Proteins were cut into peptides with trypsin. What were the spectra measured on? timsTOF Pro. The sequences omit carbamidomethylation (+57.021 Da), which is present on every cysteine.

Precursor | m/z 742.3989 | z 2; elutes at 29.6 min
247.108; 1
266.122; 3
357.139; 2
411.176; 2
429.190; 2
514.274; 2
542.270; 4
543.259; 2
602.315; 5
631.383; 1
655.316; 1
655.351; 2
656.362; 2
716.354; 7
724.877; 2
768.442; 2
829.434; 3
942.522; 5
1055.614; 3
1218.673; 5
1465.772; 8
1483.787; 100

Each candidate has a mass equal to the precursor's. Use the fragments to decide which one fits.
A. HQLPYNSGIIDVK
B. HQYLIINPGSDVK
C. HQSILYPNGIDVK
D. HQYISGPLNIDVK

B.

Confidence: 0.99
Assigned peaks:
602.315: y6
716.354: y7
829.434: y8
942.522: y9
1055.614: y10
1218.673: y11
266.122: b2
429.190: b3
542.270: b4
655.351: b5
768.442: b6
411.176: b3-H2O
514.274: a4
1483.787: p
357.139: internal PGSD